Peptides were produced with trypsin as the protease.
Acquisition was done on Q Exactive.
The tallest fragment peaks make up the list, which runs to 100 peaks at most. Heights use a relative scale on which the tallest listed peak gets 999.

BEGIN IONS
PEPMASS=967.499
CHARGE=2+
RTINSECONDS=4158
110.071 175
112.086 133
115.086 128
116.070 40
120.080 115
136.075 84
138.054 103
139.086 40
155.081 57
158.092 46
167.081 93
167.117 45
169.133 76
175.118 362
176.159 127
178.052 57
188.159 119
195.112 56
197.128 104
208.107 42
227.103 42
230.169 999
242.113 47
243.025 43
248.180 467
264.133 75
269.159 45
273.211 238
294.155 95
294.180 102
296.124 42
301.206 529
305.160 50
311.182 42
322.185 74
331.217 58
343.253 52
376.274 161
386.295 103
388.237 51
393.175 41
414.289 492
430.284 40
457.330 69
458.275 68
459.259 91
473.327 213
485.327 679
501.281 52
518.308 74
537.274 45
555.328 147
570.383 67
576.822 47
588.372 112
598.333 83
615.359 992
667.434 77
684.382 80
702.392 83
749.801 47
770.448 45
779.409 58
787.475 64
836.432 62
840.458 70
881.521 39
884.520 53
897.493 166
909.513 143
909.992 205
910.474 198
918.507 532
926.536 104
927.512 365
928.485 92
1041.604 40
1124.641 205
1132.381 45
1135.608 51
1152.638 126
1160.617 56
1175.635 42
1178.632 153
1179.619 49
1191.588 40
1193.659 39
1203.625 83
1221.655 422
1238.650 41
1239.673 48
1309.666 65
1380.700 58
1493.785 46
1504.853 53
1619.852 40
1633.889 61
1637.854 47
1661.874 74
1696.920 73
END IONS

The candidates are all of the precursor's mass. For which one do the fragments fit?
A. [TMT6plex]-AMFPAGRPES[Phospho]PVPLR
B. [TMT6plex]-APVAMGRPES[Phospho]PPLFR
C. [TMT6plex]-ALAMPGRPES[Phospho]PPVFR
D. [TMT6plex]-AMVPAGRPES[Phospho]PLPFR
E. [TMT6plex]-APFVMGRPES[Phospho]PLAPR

Best fit: C

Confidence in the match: firm
Annotation:
ion	m/z
imm. R-NH3	112.086
imm. F	120.080
internal PG	155.081
y1-NH3	158.092
internal PP-CO	167.117
internal PV-CO	169.133
y1	175.118
internal PP	195.112
internal PV	197.128
internal PE	227.103
whole tag	230.169
a1	273.211
internal PPV	294.180
b1	301.206
y2-NH3	305.160
internal PGR	311.182
y2	322.185
a2	386.295
b2	414.289
a3	457.330
b3	485.327
y4-NH3	501.281
y4	518.308
internal PGRPE	537.274
b9++	576.822
y5-NH3	598.333
y5	615.359
y6-H3PO4	684.382
b7-NH3	909.513
y8-H3PO4	910.474
prec-H3PO4++	918.507
b7	926.536
a9	1124.641
b9-NH3	1135.608
b9	1152.638
b10-H3PO4	1221.655